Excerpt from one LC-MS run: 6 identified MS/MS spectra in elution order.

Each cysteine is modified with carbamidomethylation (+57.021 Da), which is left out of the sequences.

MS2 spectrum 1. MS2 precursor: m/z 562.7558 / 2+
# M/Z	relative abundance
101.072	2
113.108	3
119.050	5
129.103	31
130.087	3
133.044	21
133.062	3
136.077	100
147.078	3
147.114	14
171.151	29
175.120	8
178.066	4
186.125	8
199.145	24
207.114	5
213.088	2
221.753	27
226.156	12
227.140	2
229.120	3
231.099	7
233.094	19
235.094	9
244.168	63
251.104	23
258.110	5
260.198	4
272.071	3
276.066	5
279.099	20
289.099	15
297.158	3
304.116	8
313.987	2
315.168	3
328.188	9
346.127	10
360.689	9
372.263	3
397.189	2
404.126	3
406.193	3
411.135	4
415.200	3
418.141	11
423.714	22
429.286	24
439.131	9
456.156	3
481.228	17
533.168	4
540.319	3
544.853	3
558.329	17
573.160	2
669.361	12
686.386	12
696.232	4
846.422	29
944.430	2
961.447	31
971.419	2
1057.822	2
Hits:
1. YDCQEGKPK | 99%
Modifications: only the fixed ones
Monoisotopic mass: 1123.4968 Da
Protein's organism: Homo sapiens
Explained peaks:
* 136.077 = imm Y
* 244.168 = y2
* 129.103 = y1-H2O
* 961.447 = y8
* 846.422 = y7
* 429.286 = y4
* 251.104 = a2
* 423.714 = y7 2+
* 133.044 = imm C(cam)
* 279.099 = b2
* 481.228 = y8 2+
* 558.329 = y5
* 289.099 = internal-CQ
* 147.114 = y1
* 226.156 = y2-H2O
* 686.386 = y6
* 669.361 = y6-NH3
* 418.141 = internal-CQE
* 439.131 = b3
* 186.125 = internal-GK
* 276.066 = internal-DC
* 258.110 = internal-QE
* 411.135 = a3
* 533.168 = internal-DCQE
* 696.232 = b5
* 130.087 = y1-NH3
* 372.263 = y3
* 404.126 = internal-DCQ
* 297.158 = internal-EGK-H2O
* 415.200 = y7-NH3 2+
* 315.168 = internal-EGK
* 540.319 = y5-H2O
* 101.072 = imm Q
* 227.140 = y2-NH3
* 944.430 = y8-NH3

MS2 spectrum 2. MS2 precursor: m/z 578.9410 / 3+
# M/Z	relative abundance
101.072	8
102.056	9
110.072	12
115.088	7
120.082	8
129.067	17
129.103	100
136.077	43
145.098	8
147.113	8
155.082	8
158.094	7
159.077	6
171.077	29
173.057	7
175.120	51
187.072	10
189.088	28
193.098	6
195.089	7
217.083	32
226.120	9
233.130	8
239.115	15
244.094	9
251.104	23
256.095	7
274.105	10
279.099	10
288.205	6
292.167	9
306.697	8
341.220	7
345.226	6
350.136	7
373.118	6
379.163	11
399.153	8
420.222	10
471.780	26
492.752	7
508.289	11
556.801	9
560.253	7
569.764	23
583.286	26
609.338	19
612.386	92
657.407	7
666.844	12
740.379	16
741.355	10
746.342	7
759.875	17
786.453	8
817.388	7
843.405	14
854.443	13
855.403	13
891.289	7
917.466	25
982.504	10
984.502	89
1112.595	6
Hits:
1. TDGEGYKPCDPQVIR | 99%
Modifications: only the fixed ones
Monoisotopic mass: 1733.8043 Da
Protein's organism: Homo sapiens
Explained peaks:
* 612.386 = y5
* 984.502 = y8
* 175.120 = y1
* 136.077 = imm Y
* 217.083 = b2
* 189.088 = a2
* 759.875 = y13 2+
* 666.844 = y11 2+
* 274.105 = b3
* 187.072 = internal-GE
* 244.094 = internal-GEG
* 556.801 = y9 2+
* 102.056 = imm E
* 226.120 = internal-PQ
* 292.167 = internal-YK
* 101.072 = imm Q
* 306.697 = y5 2+
* 341.220 = internal-QVI
* 817.388 = y14 2+
* 492.752 = y8 2+
* 350.136 = internal-EGY
* 158.094 = y1-NH3
* 173.057 = internal-DG
* 256.095 = b3-H2O
* 288.205 = y2
* 159.077 = internal-GE-CO
* 1112.595 = y9
* 373.118 = internal-PCD

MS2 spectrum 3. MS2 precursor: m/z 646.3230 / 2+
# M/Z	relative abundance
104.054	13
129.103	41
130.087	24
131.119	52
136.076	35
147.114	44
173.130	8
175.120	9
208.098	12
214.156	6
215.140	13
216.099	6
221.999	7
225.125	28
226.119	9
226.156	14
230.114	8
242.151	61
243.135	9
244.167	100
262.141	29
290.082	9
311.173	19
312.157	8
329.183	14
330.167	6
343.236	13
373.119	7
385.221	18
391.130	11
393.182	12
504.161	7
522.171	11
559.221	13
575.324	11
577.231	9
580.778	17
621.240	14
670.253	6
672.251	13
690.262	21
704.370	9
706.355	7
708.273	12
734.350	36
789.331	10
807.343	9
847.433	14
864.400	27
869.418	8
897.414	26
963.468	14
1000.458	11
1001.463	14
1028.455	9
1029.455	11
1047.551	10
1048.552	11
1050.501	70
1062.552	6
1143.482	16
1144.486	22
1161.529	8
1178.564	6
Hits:
1. IQSVCETMVPK | 99%
Modifications: only the fixed ones
Monoisotopic mass: 1290.6312 Da
Protein's organism: Homo sapiens
Explained peaks:
* 244.167 = y2
* 1050.501 = y9
* 242.151 = b2
* 147.114 = y1
* 129.103 = y1-H2O
* 225.125 = b2-NH3
* 864.400 = y7
* 130.087 = y1-NH3
* 311.173 = b3-H2O
* 580.778 = y10-H2O 2+
* 226.156 = y2-H2O
* 329.183 = b3
* 963.468 = y8
* 104.054 = imm M
* 343.236 = y3
* 575.324 = y5
* 522.171 = internal-CETM
* 391.130 = internal-CET
* 704.370 = y6
* 290.082 = internal-CE
* 1161.529 = y10-NH3
* 312.157 = b3-NH3
* 373.119 = internal-CET-H2O
* 216.099 = internal-QS
* 214.156 = a2
* 1178.564 = y10

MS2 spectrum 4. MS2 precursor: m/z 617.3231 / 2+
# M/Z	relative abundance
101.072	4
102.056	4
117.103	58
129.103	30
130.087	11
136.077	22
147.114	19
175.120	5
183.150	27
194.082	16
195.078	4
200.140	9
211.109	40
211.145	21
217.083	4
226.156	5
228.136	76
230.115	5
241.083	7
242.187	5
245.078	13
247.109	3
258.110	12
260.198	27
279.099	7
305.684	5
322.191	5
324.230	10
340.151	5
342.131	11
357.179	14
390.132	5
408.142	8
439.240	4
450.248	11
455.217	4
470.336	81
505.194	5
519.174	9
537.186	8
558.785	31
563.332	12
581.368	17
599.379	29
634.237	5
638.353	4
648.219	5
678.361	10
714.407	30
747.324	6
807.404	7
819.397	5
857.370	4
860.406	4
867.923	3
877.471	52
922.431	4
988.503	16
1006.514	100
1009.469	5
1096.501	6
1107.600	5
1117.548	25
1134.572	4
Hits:
1. VQEYDEPILK | 99%
Modifications: none
Monoisotopic mass: 1232.6289 Da
Protein's organism: Homo sapiens
Explained peaks:
* 1006.514 = y8
* 470.336 = y4
* 228.136 = b2
* 877.471 = y7
* 211.109 = b2-NH3
* 558.785 = y9-H2O 2+
* 714.407 = y6
* 129.103 = y1-H2O
* 599.379 = y5
* 260.198 = y2
* 1117.548 = y9-NH3
* 136.077 = imm Y
* 147.114 = y1
* 581.368 = y5-H2O
* 988.503 = y8-H2O
* 357.179 = b3
* 245.078 = internal-DE
* 258.110 = internal-QE
* 130.087 = y1-NH3
* 342.131 = internal-DEP
* 324.230 = internal-PIL
* 200.140 = a2
* 408.142 = internal-EYD
* 537.186 = internal-EYDE
* 279.099 = internal-YD
* 230.115 = internal-QE-CO
* 242.187 = y2-H2O
* 505.194 = internal-YDEP
* 390.132 = internal-EYD-H2O
* 340.151 = b3-NH3
* 439.240 = y7 2+
* 1134.572 = y9
* 455.217 = internal-DEPI
* 101.072 = imm Q
* 102.056 = imm E
* 217.083 = internal-DE-CO
Probably co-isolated: LPPKSEVSSDEDIQFR (3+, m/z 616.31): y1 175.120, b2 211.145, y2 322.191, y3 450.248, y4 563.332, y5 678.361, y6 807.404, y7 922.431, y8 1009.469, y9 1096.501

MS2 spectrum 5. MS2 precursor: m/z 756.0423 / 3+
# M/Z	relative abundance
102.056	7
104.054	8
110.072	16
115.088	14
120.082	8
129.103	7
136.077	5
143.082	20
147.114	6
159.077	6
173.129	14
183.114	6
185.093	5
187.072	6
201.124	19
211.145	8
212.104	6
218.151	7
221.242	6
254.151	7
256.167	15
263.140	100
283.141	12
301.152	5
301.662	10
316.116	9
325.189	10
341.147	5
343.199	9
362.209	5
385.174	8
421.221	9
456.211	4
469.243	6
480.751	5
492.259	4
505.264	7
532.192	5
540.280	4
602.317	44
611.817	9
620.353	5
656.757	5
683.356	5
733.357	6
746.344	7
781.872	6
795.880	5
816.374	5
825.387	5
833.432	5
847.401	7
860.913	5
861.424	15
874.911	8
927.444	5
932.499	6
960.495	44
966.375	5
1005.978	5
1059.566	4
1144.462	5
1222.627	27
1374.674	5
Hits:
1. AALSASEGEEVPQDKAPSHVPF | 90%
Modifications: none
Monoisotopic mass: 2265.0913 Da
Protein's organism: Homo sapiens
Explained peaks:
* 263.140 = y2
* 1222.627 = y11
* 143.082 = b2
* 110.072 = imm H
* 256.167 = b3
* 115.088 = a2
* 325.189 = b4-H2O
* 343.199 = b4
* 611.817 = y11 2+
* 316.116 = internal-EGE
* 421.221 = internal-PSHV
* 120.082 = imm F
* 874.911 = y16-NH3 2+
* 102.056 = imm E
* 469.243 = internal-PQDK
* 816.374 = b9
* 362.209 = y3
* 341.147 = internal-PQD
* 1005.978 = y19 2+
* 683.356 = y6
* 540.280 = internal-PQDKA

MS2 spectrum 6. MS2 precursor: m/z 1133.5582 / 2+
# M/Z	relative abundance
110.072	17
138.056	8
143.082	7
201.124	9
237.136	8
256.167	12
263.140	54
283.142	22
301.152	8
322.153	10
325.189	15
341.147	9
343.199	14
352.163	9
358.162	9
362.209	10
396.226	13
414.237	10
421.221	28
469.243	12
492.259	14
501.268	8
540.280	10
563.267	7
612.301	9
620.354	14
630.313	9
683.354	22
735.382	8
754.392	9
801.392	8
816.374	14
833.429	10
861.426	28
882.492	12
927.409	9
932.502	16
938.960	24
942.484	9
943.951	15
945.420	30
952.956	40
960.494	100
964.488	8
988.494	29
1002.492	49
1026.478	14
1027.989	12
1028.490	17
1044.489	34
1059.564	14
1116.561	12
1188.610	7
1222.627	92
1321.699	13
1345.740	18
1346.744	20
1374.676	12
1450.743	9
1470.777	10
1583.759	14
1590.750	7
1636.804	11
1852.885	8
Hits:
1. AALSASEGEEVPQDKAPSHVPF | 99%
Modifications: none
Monoisotopic mass: 2265.0913 Da
Protein's organism: Homo sapiens
Explained peaks:
* 1222.627 = y11
* 263.140 = y2
* 1002.492 = b20 2+
* 952.956 = b19 2+
* 1044.489 = b11
* 945.420 = b10
* 421.221 = internal-PSHV
* 683.354 = y6
* 110.072 = imm H
* 943.951 = b19-H2O 2+
* 325.189 = b4-H2O
* 816.374 = b9
* 343.199 = b4
* 1583.759 = b16
* 1026.478 = b11-H2O
* 1321.699 = y12
* 396.226 = b5-H2O
* 256.167 = b3
* 882.492 = y8
* 469.243 = internal-PQDK
* 1636.804 = y15
* 322.153 = internal-PSH
* 362.209 = y3
* 414.237 = b5
* 540.280 = internal-PQDKA
* 927.409 = b10-H2O
* 754.392 = y7
* 612.301 = b7-H2O
* 358.162 = internal-EEV
* 630.313 = b7
* 1450.743 = y13
* 341.147 = internal-PQD
* 201.124 = internal-LS
* 501.268 = b6
* 237.136 = internal-HV
* 1852.885 = y17
* 143.082 = b2

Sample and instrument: The sample derives from Homo sapiens. Experimental condition: material: kidney tissue; method: LC-MS/MS, Q Exactive HF. Fragmentation type: HCD.